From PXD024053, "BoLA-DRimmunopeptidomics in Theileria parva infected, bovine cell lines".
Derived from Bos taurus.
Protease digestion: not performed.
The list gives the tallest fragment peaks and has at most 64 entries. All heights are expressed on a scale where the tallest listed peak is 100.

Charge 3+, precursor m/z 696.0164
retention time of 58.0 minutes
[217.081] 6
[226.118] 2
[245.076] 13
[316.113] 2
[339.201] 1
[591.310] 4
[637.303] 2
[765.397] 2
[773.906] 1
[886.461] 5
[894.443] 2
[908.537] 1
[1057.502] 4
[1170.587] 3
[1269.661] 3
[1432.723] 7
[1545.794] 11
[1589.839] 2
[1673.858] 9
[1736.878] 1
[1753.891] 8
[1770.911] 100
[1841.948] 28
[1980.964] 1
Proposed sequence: DEAPQLYVLYEKGRNQY 99%
Mods: none | Matched intensity: 93% | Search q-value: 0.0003 | Protein: Sialidase-1 (NEU1, A6BMK7) | Protein's organism: Bos taurus | Measured neutral mass: 2085.027 Da | Order not fixed by the main ion series: D1-E2, G13-Y17
Explained peaks:
[217.081] 6 a2
[226.118] 2 internal PQ
[245.076] 13 b2
[316.113] 2 b3
[339.201] 1 internal PQL
[591.310] 4 n/a
[637.303] 2 y5
[765.397] 2 y6
[773.906] 1 n/a
[886.461] 5 n/a
[894.443] 2 y7
[908.537] 1 n/a
[1057.502] 4 y8
[1170.587] 3 y9
[1269.661] 3 y10
[1432.723] 7 y11
[1545.794] 11 y12
[1589.839] 2 n/a
[1673.858] 9 y13
[1736.878] 1 n/a
[1753.891] 8 y14-17
[1770.911] 100 y14
[1841.948] 28 y15
[1980.964] 1 n/a